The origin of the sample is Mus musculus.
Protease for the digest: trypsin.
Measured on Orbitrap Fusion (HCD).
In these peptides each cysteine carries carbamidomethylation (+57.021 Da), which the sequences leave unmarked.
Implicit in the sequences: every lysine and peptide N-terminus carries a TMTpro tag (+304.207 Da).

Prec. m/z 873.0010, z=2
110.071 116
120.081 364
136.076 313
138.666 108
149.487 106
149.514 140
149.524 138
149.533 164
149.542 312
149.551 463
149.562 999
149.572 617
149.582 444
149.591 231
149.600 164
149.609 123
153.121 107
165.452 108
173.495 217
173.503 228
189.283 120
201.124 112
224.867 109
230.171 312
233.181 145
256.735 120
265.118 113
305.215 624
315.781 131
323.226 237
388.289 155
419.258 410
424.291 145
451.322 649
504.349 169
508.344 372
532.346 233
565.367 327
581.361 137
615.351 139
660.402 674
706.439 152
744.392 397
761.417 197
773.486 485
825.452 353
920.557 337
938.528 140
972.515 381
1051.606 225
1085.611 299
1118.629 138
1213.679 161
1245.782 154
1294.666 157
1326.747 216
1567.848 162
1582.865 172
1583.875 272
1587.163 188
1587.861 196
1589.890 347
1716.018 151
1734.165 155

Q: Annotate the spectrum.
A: 451.32 y1, 565.37 y2, 825.45 y4, 972.52 y5, 1085.61 y6, 1213.68 y7, 1326.75 y8, 419.26 b1, 532.35 b2, 660.40 b3, 773.49 b4, 920.56 b5, 1051.61 b6, 1294.67 b8, 504.35 a2, 120.08 F immonium, 305.22 whole tag

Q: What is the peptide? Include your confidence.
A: NLQLFMENK
How sure: confident